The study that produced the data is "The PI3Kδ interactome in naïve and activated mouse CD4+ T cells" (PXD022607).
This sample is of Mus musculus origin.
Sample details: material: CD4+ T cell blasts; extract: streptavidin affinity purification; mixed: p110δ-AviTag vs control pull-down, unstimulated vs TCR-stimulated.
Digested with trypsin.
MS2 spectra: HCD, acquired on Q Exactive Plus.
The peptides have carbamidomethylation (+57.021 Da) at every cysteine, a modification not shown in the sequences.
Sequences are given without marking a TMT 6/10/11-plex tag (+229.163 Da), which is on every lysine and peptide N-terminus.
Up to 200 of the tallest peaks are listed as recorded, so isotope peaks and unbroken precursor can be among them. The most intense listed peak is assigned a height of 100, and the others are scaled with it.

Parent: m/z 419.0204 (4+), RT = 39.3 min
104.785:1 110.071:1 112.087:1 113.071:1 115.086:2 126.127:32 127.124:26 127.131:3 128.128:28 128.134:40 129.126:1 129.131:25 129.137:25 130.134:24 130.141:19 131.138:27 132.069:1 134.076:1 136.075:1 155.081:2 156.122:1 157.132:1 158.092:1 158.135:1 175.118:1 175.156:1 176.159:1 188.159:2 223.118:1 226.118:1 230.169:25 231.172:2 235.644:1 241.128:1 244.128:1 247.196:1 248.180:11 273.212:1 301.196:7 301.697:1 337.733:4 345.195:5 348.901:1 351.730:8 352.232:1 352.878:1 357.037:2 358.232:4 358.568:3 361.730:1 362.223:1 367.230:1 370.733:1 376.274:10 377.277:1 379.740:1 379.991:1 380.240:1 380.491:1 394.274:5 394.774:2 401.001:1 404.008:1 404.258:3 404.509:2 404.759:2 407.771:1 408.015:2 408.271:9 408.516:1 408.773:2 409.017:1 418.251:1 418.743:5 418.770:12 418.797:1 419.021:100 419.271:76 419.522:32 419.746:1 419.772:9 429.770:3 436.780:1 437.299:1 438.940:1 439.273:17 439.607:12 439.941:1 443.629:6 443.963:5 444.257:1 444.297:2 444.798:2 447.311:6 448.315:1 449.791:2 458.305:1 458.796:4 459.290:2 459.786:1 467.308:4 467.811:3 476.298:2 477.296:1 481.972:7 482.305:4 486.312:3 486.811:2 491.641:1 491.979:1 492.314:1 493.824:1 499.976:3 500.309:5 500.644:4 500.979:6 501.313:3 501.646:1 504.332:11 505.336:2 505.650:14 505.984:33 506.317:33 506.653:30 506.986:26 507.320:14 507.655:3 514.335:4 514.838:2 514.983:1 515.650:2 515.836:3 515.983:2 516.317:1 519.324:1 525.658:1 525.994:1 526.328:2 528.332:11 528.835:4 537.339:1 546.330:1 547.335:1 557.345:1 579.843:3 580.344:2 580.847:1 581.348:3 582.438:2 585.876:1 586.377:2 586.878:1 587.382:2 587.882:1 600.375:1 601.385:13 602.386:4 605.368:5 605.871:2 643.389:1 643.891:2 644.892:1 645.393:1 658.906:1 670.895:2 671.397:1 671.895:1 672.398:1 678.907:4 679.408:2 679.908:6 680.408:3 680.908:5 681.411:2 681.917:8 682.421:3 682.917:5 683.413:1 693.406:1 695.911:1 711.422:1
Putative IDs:
1) DKITRPGAK (99%)
Elemental formula: C66[13C]12H136N17[15N]3O19; Precursor mass error: -4.7 ppm; Backbone bonds with an ion: 8 of 8; Source protein: DnaJ homolog subfamily B member 11 (Dnajb11, Q99KV1); Residues: 290-298; Protein's organism: Mus musculus; Stretches of unproven order: none
Assigned peaks:
immonium R-NH3	112.087
reporter ion	126.127
reporter ion	127.124
reporter ion	127.131
reporter ion	128.128
reporter ion	128.134
reporter ion	129.126
reporter ion	129.131
reporter ion	129.137
reporter ion	130.134
reporter ion	130.141
reporter ion	131.138
internal-PGA	226.118
cleaved tag	230.169
cleaved tag isotope	231.172
y4++	301.196
y4++ isotope	301.697
b1	345.195
b2++	351.730
b2++ isotope	352.232
b5+++	358.232
b5+++ isotope	358.568
y5-NH3++	370.733
y1	376.274
y1 isotope	377.277
b3++	408.271
b3++ isotope	408.773
precursor++++	419.021
precursor++++ isotope	419.271
precursor++++ 2nd isotope	419.522
precursor++++ 3rd isotope	419.772
y6++	429.770
y8+++	443.629
y8+++ isotope	443.963
y8+++ 2nd isotope	444.297
y2	447.311
y2 isotope	448.315
b4-H2O++	449.791
b4++	458.796
y7++	486.312
y7++ isotope	486.811
y3	504.332
y3 isotope	505.336
b5-NH3++	528.332
b5-NH3++ isotope	528.835
y4	601.385
y4 isotope	602.386
b7-NH3++	605.368
b7-NH3++ isotope	605.871